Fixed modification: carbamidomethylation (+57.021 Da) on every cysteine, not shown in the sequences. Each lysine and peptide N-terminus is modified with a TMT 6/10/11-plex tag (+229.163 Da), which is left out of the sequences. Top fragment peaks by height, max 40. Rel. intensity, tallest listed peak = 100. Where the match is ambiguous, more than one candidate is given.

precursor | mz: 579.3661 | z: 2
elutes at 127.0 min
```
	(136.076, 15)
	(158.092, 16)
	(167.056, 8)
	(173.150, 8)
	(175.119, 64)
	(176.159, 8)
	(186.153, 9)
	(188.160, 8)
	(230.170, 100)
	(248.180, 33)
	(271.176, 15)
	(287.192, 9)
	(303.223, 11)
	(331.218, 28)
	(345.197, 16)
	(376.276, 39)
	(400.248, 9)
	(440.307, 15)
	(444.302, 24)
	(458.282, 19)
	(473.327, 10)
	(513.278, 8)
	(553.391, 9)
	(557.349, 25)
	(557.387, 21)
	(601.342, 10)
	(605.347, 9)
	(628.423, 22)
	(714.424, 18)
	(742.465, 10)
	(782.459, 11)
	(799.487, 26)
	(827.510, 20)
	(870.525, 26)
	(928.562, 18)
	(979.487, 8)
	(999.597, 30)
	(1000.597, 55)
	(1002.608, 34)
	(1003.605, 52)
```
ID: TILANGALR [99%]
Precursor error: +3.9 ppm
Explained intensity: 49%
Bond coverage: 8 of 8
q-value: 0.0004
From protein: Translation initiation factor eIF2B subunit beta (EIF2B2, P49770)
Precursor neutral mass: 1156.718 Da
Order not shown by the fragments: none
Fragment annotation: {"175.119": "y1", "601.342": "y6", "714.424": "y7", "827.510": "y8", "331.218": "b1", "444.302": "b2", "557.387": "b3", "628.423": "b4", "742.465": "b5", "799.487": "b6", "870.525": "b7", "158.092": "y1-NH3", "271.176": "y2-NH3", "513.278": "y5-NH3", "782.459": "b6-NH3", "303.223": "a1", "230.170": "whole tag"}

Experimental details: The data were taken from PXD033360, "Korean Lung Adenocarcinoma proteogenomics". Biological source: Homo sapiens. The sample: material: lung tissue; clinical group: never-smoker lung adenocarcinoma without EGFR or ALK alteration; extract: tryptic peptides, high-pH reversed-phase fraction, global proteome; fraction: 17. Enzymatic digestion was performed using trypsin. Instrument: Q Exactive (fragmentation by HCD).